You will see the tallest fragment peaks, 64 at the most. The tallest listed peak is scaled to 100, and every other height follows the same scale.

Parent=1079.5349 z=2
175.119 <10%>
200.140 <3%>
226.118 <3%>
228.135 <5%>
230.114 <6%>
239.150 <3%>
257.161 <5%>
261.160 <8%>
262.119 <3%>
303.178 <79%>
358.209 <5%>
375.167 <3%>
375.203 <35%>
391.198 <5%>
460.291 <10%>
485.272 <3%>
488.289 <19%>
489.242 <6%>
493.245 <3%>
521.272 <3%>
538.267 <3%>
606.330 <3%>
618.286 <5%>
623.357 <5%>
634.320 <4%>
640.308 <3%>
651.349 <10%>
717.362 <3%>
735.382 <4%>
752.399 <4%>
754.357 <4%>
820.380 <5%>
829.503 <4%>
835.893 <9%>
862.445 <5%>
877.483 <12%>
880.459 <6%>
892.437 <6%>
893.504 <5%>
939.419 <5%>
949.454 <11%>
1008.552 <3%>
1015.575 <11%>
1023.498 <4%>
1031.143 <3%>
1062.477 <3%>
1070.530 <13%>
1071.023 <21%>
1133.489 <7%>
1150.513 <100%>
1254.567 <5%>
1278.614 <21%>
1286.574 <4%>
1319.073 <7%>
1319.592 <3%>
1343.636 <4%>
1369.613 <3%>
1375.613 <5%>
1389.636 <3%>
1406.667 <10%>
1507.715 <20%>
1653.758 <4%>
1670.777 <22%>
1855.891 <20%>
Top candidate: LFNIYTQKPNGTYEADQR (secure)
Mods: none | Formula: C96H144N26O31 | Monoisotopic mass: 2157.0491 Da | Precursor mass error: +2.9 ppm | Matched intensity: 84% | Cleavages seen: 12 of 17 | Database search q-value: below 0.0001
What each peak is: 175.119 (y1), 200.140 (int NI-CO), 228.135 (int NI), 230.114 (int TQ), 257.161 (int QK), 261.160 (b2), 262.119 (int FN), 303.178 (y2), 358.209 (int TQK), 375.203 (b3), 391.198 (int NIY), 460.291 (a4), 488.289 (b4), 489.242 (y4), 521.272 (int YTQK), 538.267 (int FNIY), 618.286 (y5), 623.357 (a5), 634.320 (b5-NH3), 651.349 (b5), 752.399 (b6), 754.357 (y13²⁺), 835.893 (y14²⁺), 862.445 (b7-H2O), 880.459 (b7), 892.437 (y15²⁺), 939.419 (y8), 949.454 (y16²⁺), 1008.552 (b8), 1070.530 (precursor-H2O²⁺), 1071.023 (precursor-NH3²⁺), 1133.489 (y10-NH3), 1150.513 (y10), 1278.614 (y11), 1389.636 (y12-NH3), 1406.667 (y12), 1507.715 (y13), 1653.758 (y14-NH3), 1670.777 (y14), 1855.891 (b16)

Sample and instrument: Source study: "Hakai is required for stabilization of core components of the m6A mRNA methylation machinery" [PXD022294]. The sample analysed here came from Drosophila melanogaster. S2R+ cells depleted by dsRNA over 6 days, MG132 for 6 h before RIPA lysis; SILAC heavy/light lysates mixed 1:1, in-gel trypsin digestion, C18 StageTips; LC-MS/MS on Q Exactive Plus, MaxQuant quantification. Sample conditions: strain: S2R+; material: cells; genotype: control knockdown (lacZ dsRNA). Proteins were digested with trypsin. The instrument was Q Exactive Plus, and the fragmentation method was HCD.